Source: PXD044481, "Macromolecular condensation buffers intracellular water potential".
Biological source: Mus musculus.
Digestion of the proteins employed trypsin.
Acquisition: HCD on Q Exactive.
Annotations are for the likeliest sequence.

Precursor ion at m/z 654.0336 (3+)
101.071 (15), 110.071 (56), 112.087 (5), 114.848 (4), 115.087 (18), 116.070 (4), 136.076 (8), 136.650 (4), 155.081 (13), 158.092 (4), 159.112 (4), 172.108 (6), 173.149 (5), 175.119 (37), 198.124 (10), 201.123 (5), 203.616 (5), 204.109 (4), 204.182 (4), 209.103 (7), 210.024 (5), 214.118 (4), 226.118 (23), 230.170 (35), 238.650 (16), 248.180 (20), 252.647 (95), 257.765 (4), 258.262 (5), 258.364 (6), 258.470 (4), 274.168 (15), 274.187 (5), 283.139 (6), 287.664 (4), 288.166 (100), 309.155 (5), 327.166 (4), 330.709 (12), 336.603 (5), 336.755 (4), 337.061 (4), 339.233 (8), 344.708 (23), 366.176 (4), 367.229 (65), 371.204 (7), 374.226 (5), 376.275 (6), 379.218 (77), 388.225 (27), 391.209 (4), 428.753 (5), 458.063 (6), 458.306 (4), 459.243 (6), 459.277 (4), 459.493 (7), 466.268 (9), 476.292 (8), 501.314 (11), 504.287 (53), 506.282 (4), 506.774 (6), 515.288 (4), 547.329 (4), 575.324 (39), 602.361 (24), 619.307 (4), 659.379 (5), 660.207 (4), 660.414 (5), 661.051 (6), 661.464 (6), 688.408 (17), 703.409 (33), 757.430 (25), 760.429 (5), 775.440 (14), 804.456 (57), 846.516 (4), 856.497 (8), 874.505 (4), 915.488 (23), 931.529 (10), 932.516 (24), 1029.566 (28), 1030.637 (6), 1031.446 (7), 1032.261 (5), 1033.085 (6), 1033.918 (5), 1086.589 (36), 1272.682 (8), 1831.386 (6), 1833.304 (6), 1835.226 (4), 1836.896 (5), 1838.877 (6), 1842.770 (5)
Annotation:
- y1, 175.119
- y2, 274.187
- y4, 501.314
- y5, 602.361
- y6, 703.409
- y7, 804.456
- y8, 932.516
- y9, 1029.566
- y9++, 515.288
- y10, 1086.589
- y12, 1272.682
- b1, 367.229
- b2, 504.287
- b2++, 252.647
- b3, 575.324
- b3++, 288.166
- b4, 688.408
- b4++, 344.708
- b5, 775.440
- b6, 874.505
- b7, 931.529
- b7++, 466.268
- y1-NH3, 158.092
- y3-NH3, 371.204
- y8-NH3, 915.488
- y9-H2O++, 506.282
- y9-NH3++, 506.774
- b5-H2O, 757.430
- b5-H2O++, 379.218
- b6-H2O, 856.497
- b6-H2O++, 428.753
- a1, 339.233
- a2, 476.292
- a3, 547.329
- a4, 660.414
- a6, 846.516
- int. GP, 155.081
- int. PQ-CO, 198.124
- int. LS, 201.123
- int. HA, 209.103
- int. NV, 214.118
- int. PQ, 226.118
- int. GPQ, 283.139
- int. PQT-H2O, 309.155
- int. PQT, 327.166
- Q immonium, 101.071
- H immonium, 110.071
- R-NH3 immonium, 112.087
- whole tag, 230.170
First choice: (tmt)-HHALSVGPQTTTLNVR (almost certain)
Formula: C82[13C]4H143N26[15N]O25 | Error: -3.2 ppm | Explained intensity: 76% | Bonds covered: 14 of 15 | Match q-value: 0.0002 | Neutral mass: 1959.079 Da | Order not fixed by the main ion series: L13-N14